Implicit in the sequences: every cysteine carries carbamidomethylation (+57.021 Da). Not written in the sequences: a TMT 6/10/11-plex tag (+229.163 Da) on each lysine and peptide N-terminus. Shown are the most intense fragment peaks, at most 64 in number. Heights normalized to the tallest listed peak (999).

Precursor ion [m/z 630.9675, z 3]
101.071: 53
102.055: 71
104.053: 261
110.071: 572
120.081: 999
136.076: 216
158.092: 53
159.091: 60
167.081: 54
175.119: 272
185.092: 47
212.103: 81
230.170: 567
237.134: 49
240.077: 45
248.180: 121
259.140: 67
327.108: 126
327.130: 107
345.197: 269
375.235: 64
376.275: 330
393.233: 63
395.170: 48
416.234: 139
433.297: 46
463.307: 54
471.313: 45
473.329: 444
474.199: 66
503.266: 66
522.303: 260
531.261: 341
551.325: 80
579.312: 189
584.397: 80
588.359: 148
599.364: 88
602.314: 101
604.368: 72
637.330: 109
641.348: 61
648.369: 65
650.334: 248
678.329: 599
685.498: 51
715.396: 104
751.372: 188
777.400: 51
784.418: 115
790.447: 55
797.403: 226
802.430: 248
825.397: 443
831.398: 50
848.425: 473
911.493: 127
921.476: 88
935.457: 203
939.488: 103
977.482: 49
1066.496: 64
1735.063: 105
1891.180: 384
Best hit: N(+0.98)GEFFMSPNDFVTR - 99%
Molecular formula: C82[13C]4H124N19[15N]O26S | Calculated monoisotopic mass: 1889.8821 Da | Matched intensity: 57% | From protein: Electrogenic aspartate/glutamate antiporter SLC25A13, mitochondrial (SLC25A13, Q9UJS0) | Location: 30-43 | Protein's organism: Homo sapiens
Matched peaks: imm. E 102.055, imm. M 104.053, imm. F 120.081, y(1)-NH3 158.092, internal-SP-H2O 167.081, y(1) 175.119, internal-SP 185.092, internal-PN 212.103, intact tag 230.170, y(2)-NH3 259.140, internal-PND 327.130, b(1) 345.197, y(3) 375.235, internal-PNDF 474.199, a(3) 503.266, y(4) 522.303, b(3) 531.261, y(5) 637.330, a(4) 650.334, b(4) 678.329, y(6) 751.372, a(5) 797.403, b(5) 825.397, y(7)-NH3 831.398, y(7) 848.425, y(8) 935.457, y(9) 1066.496

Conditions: Sample origin: Homo sapiens. Sample details: material: esophageal biopsy; multiplexed: Barrett's esophagus, paired adjacent normal and non-Barrett's control biopsies. The peptides result from digestion with trypsin. Acquisition instrument: Q Exactive HF-X. Fragment m/z values are singly charged equivalents where a charge could be assigned, and as recorded otherwise.